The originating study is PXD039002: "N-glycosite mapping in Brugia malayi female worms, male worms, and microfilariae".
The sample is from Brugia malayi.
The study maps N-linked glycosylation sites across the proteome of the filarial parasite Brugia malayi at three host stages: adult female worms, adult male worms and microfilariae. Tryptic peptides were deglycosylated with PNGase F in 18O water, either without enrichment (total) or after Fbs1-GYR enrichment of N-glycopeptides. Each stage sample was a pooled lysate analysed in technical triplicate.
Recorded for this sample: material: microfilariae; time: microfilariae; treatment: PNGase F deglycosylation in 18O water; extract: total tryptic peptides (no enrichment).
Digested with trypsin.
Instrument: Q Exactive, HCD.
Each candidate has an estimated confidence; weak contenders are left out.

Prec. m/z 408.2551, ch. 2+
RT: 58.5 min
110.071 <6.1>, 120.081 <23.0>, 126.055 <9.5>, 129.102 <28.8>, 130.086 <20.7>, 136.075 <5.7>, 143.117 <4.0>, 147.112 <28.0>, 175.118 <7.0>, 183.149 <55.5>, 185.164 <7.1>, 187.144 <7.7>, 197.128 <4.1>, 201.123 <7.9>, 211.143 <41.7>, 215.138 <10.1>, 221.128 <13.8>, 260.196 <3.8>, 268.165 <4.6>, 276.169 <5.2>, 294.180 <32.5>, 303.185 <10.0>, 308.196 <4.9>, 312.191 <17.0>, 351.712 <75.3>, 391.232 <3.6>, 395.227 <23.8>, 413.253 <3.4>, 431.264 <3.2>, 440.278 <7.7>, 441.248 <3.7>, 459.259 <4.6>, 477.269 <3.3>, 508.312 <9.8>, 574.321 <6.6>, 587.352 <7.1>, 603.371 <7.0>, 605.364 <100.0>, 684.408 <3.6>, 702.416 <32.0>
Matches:
* IPPLTFK	99%
Precursor error: +0.5 ppm; Backbone bonds with an ion: 6 of 6; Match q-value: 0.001; Measured neutral mass: 814.496 Da
Peak labels: y5 (605.364), y6(2+) (351.712), a2 (183.149), b2 (211.143), y2 (294.180), y6 (702.416), y1-H2O (129.102), y1 (147.112), y3 (395.227), imm. F (120.081), y1-NH3 (130.086), int(PLT) (312.191), int(LT) (215.138), y5(2+) (303.185), y4 (508.312), int(LT-CO) (187.144), y5-H2O (587.352), y2-H2O (276.169), b3 (308.196), int(PLTF) (459.259), int(LT-H2O) (197.128), y6-H2O (684.408)